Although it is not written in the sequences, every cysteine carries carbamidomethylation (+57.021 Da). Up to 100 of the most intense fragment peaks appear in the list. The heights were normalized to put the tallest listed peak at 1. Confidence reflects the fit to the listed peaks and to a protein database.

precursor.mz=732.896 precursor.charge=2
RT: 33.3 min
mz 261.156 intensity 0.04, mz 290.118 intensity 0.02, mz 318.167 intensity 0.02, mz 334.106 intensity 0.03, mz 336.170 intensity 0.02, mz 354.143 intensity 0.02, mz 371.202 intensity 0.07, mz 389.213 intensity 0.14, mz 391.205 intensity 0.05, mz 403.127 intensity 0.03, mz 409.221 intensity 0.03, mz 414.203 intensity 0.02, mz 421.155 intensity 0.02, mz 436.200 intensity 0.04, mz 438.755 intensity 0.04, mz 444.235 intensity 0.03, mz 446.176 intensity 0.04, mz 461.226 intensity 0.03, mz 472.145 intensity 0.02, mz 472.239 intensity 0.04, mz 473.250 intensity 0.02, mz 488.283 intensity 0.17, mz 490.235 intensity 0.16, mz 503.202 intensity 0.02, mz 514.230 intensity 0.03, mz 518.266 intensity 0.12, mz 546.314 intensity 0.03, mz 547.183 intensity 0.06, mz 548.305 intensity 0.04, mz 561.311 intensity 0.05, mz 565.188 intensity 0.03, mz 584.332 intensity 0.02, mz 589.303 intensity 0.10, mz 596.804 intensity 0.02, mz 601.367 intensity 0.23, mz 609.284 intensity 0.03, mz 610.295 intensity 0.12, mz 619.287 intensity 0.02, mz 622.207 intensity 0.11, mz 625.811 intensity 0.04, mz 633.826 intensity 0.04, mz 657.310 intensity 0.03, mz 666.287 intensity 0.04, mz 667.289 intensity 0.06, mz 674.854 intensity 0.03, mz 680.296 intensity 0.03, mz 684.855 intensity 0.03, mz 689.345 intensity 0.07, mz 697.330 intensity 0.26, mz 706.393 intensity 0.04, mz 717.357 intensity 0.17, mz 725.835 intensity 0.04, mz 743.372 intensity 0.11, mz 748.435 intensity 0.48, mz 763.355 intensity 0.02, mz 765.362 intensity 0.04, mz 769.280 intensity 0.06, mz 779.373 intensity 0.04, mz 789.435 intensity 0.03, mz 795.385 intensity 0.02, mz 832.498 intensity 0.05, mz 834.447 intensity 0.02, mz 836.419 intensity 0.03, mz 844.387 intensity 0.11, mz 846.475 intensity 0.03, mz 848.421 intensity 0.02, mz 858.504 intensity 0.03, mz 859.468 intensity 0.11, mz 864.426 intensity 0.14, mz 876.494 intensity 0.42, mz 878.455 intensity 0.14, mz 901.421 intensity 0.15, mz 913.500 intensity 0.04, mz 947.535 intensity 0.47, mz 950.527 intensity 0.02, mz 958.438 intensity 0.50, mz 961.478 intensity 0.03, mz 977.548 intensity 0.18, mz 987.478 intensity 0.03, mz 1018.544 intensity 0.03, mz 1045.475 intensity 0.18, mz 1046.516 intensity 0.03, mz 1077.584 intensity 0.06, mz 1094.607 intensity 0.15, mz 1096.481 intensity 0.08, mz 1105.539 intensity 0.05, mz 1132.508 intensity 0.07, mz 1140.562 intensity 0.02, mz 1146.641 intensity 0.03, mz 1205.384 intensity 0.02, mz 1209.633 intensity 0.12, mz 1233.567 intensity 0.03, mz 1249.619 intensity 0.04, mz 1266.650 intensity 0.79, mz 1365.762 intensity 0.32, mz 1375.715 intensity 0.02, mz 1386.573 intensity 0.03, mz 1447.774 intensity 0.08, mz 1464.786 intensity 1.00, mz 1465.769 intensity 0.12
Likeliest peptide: VVGDFAQFIVQNK
Probability: 99%
Competing matches: none close
Modifications: none
Calculated mass: 1463.7773 Da
Explained intensity: 52%
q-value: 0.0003
Measured neutral mass: 1463.777 Da
Order not fixed by the main ion series: N12-K13
Annotation:
* 1464.786 = p
* 1266.650 = y11
* 748.435 = y6
* 947.535 = y8
* 876.494 = y7
* 601.367 = y5
* 717.357 = b7
* 488.283 = y4
* 1094.607 = y9
* 389.213 = y3
* 864.426 = b8
* 1209.633 = y10
* 518.266 = b5
* 859.468 = y7-NH3
* 589.303 = b6
* 371.202 = y3-H2O
* 1077.584 = y9-NH3
* 1249.619 = y11-NH3
* 261.156 = y2
* 438.755 = y7 2+
* 633.826 = y11 2+
* 674.854 = y12-NH3 2+
* 596.804 = y10-NH3 2+
* 584.332 = y5-NH3

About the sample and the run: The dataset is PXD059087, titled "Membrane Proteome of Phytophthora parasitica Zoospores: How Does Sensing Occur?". The sample under study is from Phytophthora nicotianae. Digestion was done with trypsin. Measured on timsTOF Pro.